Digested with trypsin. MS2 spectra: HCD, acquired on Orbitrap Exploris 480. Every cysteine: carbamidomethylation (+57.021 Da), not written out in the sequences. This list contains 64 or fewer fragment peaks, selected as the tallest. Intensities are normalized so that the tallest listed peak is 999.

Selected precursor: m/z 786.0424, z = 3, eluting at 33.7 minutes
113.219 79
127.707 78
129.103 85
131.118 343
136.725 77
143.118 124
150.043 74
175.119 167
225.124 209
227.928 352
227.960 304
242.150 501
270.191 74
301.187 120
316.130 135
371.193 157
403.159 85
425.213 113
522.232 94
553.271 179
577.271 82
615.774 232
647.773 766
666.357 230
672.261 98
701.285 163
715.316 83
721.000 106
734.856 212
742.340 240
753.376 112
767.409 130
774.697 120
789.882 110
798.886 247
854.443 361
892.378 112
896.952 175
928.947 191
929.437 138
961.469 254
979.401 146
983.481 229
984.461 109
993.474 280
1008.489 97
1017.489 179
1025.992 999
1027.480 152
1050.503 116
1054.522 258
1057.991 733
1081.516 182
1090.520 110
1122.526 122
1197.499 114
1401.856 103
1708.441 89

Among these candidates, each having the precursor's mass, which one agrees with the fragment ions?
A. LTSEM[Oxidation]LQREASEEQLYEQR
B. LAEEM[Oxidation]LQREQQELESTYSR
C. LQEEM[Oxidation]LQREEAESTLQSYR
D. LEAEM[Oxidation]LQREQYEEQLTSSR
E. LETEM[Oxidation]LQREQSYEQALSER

Option C. Matched ions (b and y): 2 for A, 4 for B, 15 for C, 1 for D and 3 for E.

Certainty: high, 99%
Peak labels:
y1 175.12
b2-17 225.12
b2 242.15
b3 371.19
y3 425.21
y4 553.27
y5 666.36
y12^2 734.86
b6-18 742.34
y6 767.41
y13-18^2 789.88
y13^2 798.89
y7 854.44
y15-64^2 896.95
y15^2 928.95
y16-64^2 961.47
y8 983.48
y16-18^2 984.46
y16^2 993.47
y17-64^2 1025.99
b8-17 1027.48
y9 1054.52
y17^2 1057.99